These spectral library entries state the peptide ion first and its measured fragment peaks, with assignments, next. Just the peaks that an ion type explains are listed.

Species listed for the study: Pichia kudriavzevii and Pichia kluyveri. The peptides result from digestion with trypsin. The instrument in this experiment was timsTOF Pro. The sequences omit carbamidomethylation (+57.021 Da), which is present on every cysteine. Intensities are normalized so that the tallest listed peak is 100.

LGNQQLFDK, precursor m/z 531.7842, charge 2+
```text
262.141 / 9.6 = y2+
285.157 / 5.5 = b3+
371.170 / 5.1 = internal NQQ
396.190 / 2.9 = b4-NH3+
409.210 / 26.8 = y3+
413.218 / 6.8 = b4+
428.194 / 1.8 = internal GNQQ
446.733 / 8.3 = y7++
466.729 / 2.1 = y8-NH3++
475.242 / 2.7 = y8++
484.252 / 4.0 = internal NQQL
513.279 / 4.1 = a5+
522.295 / 31.1 = y4+
522.782 / 4.3 = precursor-H2O++
523.275 / 24.1 = precursor-NH3++
524.249 / 8.5 = b5-NH3+
541.276 / 11.2 = b5+
632.343 / 5.4 = y5-H2O+
633.327 / 12.4 = y5-NH3+
637.334 / 5.5 = b6-NH3+
650.354 / 30.4 = y5+
654.359 / 10.5 = b6+
760.397 / 4.0 = y6-H2O+
761.385 / 18.3 = y6-NH3+
778.411 / 28.4 = y6+
784.404 / 5.2 = b7-NH3+
801.431 / 2.7 = b7+
875.436 / 9.6 = y7-NH3+
892.456 / 36.6 = y7+
916.458 / 4.2 = b8+
932.450 / 31.7 = y8-NH3+
949.477 / 100.0 = y8+
```
Certainty: 99%